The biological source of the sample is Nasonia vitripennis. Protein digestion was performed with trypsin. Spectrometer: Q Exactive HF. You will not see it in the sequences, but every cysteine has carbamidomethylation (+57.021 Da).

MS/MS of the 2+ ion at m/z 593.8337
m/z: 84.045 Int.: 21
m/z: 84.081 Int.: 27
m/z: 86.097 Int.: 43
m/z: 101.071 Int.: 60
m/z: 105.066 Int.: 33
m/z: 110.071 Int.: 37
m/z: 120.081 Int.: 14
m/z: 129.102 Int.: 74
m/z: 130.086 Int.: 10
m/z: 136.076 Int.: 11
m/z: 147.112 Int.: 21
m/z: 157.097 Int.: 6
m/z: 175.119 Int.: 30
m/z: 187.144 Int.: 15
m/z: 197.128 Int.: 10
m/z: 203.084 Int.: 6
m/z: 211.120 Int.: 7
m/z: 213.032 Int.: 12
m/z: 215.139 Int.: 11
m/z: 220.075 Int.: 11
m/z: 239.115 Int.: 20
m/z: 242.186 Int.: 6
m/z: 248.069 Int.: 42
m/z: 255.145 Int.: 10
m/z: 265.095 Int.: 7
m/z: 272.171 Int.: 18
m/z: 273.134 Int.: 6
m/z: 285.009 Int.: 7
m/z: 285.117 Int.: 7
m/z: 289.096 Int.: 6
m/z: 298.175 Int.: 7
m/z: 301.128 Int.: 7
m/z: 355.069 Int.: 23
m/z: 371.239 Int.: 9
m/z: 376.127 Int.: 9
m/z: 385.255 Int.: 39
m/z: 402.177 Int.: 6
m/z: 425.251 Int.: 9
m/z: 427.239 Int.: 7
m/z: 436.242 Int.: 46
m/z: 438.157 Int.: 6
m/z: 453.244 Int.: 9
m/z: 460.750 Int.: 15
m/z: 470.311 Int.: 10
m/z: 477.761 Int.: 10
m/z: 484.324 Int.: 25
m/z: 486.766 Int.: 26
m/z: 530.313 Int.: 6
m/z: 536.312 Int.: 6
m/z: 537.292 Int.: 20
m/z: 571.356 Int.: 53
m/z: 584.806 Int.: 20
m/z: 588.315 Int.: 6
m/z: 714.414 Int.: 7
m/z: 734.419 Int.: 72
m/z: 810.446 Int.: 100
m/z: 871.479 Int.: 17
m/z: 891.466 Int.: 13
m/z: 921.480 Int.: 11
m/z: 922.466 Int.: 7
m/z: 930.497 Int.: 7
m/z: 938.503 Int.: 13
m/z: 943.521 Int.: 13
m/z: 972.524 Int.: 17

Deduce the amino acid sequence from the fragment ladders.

For the precursor at m/z 593.8337 in charge state 2+, the neutral mass is 1185.653 Da.

y ladder, starting at 19.018 for water plus a proton, read from the C-terminus:
y1 175.119: +156.101 = R
y2 272.171: +97.052 = P
y3 371.239: +99.068 = V
y4 470.311: +99.072 = V
y5 571.356: +101.045 = T
y6 734.419: +163.063 = Y
y7 871.479: +137.060 = H
y8 972.524: +101.045 = T
Going from the last y ion to the whole peptide (MH+): 214.14 = possibly L/I + T (order not shown)

b series read N-terminus first; origin at a proton (1.007):
b2 215.139: +214.132 = possibly L/I + T (order not shown)
b4 453.244: +238.105 = possibly H + T (order not shown)

These steps get as far as [214.132 Da]THYTVVPR, leaving the gaps open.

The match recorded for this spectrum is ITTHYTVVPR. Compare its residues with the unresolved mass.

214.132 Da is IT, whose residues add up to 214.132.
Its calculated mass is 1185.651 Da, and the precursor gives 1185.653.

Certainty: 99%
Marked peaks:
- y6, 734.42
- y5, 571.36
- y7^2+, 436.24
- immonium L/I, 86.10
- immonium H, 110.07
- y1, 175.12
- y8^2+, 486.77
- y9^2+, 537.29
- y2, 272.17
- y7, 871.48
- y8, 972.52
- a2, 187.14
- b2, 215.14
- immonium Y, 136.08
- y4, 470.31
- y2-NH3, 255.15
- b2-H2O, 197.13
- y8-H2O^2+, 477.76
- y3, 371.24
- b4, 453.24
- a4, 425.25
- b3-H2O, 298.18
- y7-H2O^2+, 427.24
- int(THY), 402.18
Another precursor seems to contribute: SCQPNDVPLR (2+, m/z 593.29): b2 248.07, b3 376.13, y3 385.26, y4 484.32, y7 810.45, y8 938.50